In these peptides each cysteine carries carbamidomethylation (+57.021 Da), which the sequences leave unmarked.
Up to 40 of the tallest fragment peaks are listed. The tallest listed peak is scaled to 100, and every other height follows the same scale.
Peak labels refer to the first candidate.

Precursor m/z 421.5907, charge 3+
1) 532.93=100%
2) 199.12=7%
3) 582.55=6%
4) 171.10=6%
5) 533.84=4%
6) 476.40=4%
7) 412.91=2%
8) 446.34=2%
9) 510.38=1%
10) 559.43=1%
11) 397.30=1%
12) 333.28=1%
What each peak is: y9^2 = 532.93, y10^2 = 582.55, b2 = 199.12, a2 = 171.10
Proposed peptide: VVLDQIGILHR - good, 90%
PTMs: none
Monoisotopic mass: 1261.7507 Da
Precursor error: -0.3 ppm
Matched intensity: 87%
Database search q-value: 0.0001
Order taken from the database: L3-R11

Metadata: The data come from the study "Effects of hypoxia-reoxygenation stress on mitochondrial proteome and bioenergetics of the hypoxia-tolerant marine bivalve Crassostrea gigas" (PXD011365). Taxon: Magallana gigas. Cleavage enzyme: trypsin. These are CID spectra. Fragment m/z values are accurate only to about 0.5.